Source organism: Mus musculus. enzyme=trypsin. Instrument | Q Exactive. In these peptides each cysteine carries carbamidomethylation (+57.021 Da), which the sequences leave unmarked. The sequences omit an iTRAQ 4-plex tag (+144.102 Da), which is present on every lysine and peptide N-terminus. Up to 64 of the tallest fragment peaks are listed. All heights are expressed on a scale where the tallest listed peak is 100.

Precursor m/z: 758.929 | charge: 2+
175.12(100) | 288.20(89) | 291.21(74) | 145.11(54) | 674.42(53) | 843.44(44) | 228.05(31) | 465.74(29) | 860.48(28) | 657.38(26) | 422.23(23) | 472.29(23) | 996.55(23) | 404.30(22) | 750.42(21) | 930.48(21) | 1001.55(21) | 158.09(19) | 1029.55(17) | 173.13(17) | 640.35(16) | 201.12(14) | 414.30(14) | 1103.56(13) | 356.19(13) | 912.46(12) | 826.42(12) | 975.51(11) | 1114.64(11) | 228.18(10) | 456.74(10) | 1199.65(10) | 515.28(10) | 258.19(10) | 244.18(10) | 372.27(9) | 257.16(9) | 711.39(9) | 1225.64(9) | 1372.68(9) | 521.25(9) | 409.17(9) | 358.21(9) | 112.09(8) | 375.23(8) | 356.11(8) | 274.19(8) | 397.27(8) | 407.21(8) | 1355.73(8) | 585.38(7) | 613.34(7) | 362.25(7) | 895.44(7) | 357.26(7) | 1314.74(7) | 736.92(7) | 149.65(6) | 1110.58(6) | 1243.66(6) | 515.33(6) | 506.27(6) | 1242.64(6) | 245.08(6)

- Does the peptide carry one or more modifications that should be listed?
  Nope.

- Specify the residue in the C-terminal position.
  Arginine, written R.

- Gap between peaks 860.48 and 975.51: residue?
  The peaks are 115.03 apart, matching aspartate (D) with residue mass 115.03.

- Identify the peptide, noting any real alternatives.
  IRQDADSVITVR
Match confidence: 99%

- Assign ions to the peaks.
  112.09 = imm. R-17; 145.11 = intact tag; 158.09 = y1-17; 173.13 = int TV-28; 175.12 = y1; 201.12 = int TV; 257.16 = y2-17; 258.19 = b1; 274.19 = y2; 358.21 = y3-17; 375.23 = y3; 397.27 = b2-17; 414.30 = b2; 422.23 = b6^2+; 456.74 = b7-18^2+; 465.74 = b7^2+; 506.27 = b8-18^2+; 515.28 = b8^2+; 613.34 = b10-18^2+; 640.35 = b4-17; 657.38 = b4; 674.42 = y6; 711.39 = b5-17; 750.42 = p-17^2+; 826.42 = b6-17; 843.44 = b6; 860.48 = y8; 912.46 = b7-18; 930.48 = b7; 975.51 = y9; 1001.55 = a8; 1029.55 = b8; 1103.56 = y10; 1242.64 = y11-17

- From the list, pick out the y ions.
  y1, y2, y3, y6, y8, y9 and y10.

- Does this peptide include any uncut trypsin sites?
  1 in total, after R2.

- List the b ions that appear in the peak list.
  b1, b2, b4, b6, b7 and b8.

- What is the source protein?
  Golgi resident protein GCP60 (Acbd3, Q8BMP6), residues 384 to 395.